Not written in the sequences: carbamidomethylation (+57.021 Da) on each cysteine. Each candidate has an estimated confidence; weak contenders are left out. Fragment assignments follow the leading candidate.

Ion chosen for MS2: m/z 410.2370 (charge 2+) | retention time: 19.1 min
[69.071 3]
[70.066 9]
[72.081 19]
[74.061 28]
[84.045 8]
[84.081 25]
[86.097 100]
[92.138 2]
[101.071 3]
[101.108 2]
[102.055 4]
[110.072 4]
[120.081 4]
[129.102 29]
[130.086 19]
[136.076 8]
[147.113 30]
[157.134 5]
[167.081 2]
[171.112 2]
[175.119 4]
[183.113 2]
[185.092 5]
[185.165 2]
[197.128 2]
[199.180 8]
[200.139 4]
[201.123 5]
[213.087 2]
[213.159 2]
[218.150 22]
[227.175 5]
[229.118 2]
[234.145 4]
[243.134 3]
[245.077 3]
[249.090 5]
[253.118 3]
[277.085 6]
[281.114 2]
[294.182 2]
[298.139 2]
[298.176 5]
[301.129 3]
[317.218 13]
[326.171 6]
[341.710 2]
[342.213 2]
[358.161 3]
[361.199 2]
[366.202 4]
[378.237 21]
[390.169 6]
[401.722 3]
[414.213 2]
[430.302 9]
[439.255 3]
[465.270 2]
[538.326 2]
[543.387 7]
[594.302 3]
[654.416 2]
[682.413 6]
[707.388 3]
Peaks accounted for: 147.113 = y1 +K, 218.150 = y2 +A, 317.218 = y3 +V, 430.302 = y4 +I, 543.387 = y5 +L, 277.085 = b2 +M(+15.99)E, 390.169 = b3 +L, 129.102 = y1-H2O, 130.086 = y1-NH3, 200.139 = y2-H2O, 201.123 = y2-NH3, 654.416 = y6-H2O, 213.087 = b2-CH4SO, 326.171 = b3-CH4SO, 439.255 = b4-CH4SO, 538.326 = b5-CH4SO, 249.090 = a2, 378.237 = precursor-CH4SO(2+), 401.722 = precursor-NH3(2+), 171.112 = int. VA, 185.165 = int. IV-CO, 199.180 = int. LI-CO, 213.159 = int. IV, 227.175 = int. LI, 243.134 = int. EL, 72.081 = immonium V, 84.045 = immonium E-H2O, 84.081 = immonium K-NH3, 86.097 = immonium L/I, 101.108 = immonium K, 102.055 = immonium E
Peptide call: M(+15.99)ELIVAK, probability 70%; alternatively M(+15.99)EIIVAK, probability 25%
Mass alone cannot separate the I and L versions.
Neutral mass: 818.459 Da

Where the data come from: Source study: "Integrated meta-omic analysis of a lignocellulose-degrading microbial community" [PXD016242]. The sample was digested using trypsin. MS/MS on Q Exactive, fragmentation by HCD.